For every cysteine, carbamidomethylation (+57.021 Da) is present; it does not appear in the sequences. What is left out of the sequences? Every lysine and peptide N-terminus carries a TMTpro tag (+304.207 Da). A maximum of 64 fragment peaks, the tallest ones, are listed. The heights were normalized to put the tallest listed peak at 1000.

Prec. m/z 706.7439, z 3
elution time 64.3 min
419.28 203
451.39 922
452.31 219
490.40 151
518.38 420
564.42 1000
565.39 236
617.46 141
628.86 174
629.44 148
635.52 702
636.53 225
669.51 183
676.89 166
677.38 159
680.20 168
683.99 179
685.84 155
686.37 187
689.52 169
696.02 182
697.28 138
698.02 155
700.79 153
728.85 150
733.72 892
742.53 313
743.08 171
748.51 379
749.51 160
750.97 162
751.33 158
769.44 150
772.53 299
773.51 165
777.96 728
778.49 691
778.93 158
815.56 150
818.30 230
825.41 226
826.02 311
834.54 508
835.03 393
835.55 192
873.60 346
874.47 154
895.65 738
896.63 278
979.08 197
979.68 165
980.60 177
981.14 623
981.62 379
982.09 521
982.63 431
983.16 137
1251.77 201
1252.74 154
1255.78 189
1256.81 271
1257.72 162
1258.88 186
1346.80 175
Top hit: AQINQGESITHALK
How sure: moderate, 75%
Peak annotations:
419.28 203 <unassigned>
451.39 922 <y1>
452.31 219 <y1 M+1>
490.40 151 <unassigned>
518.38 420 <unassigned>
564.42 1000 <y2>
565.39 236 <y2 M+1>
617.46 141 <b3>
628.86 174 <unassigned>
629.44 148 <unassigned>
635.52 702 <y3>
636.53 225 <y3 M+1>
669.51 183 <unassigned>
676.89 166 <unassigned>
677.38 159 <unassigned>
680.20 168 <unassigned>
683.99 179 <unassigned>
685.84 155 <unassigned>
686.37 187 <unassigned>
689.52 169 <unassigned>
696.02 182 <unassigned>
697.28 138 <unassigned>
698.02 155 <unassigned>
700.79 153 <prec-H2O+++>
728.85 150 <unassigned>
733.72 892 <unassigned>
742.53 313 <b11++>
743.08 171 <unassigned>
748.51 379 <unassigned>
749.51 160 <unassigned>
750.97 162 <unassigned>
751.33 158 <y11++>
769.44 150 <unassigned>
772.53 299 <y4>
773.51 165 <y4 M+1>
777.96 728 <b12++>
778.49 691 <unassigned>
778.93 158 <unassigned>
815.56 150 <unassigned>
818.30 230 <unassigned>
825.41 226 <unassigned>
826.02 311 <unassigned>
834.54 508 <b13++>
835.03 393 <unassigned>
835.55 192 <unassigned>
873.60 346 <y5>
874.47 154 <y5 M+1>
895.65 738 <unassigned>
896.63 278 <unassigned>
979.08 197 <unassigned>
979.68 165 <unassigned>
980.60 177 <unassigned>
981.14 623 <unassigned>
981.62 379 <unassigned>
982.09 521 <unassigned>
982.63 431 <unassigned>
983.16 137 <unassigned>
1251.77 201 <unassigned>
1252.74 154 <unassigned>
1255.78 189 <unassigned>
1256.81 271 <unassigned>
1257.72 162 <unassigned>
1258.88 186 <unassigned>
1346.80 175 <b10>

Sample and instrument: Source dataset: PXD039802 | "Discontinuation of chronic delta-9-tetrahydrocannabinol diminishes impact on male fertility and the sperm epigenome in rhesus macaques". Sample species: Macaca mulatta. Sample details: run type: fraction series; material: seminal fluid; mixed conditions: pre-THC, moderate THC, heavy THC and post-discontinuation samples plus pooled reference. Digestion was done with trypsin. Measured on Orbitrap Fusion. Fragment masses are of low resolution, good to about 0.5 m/z.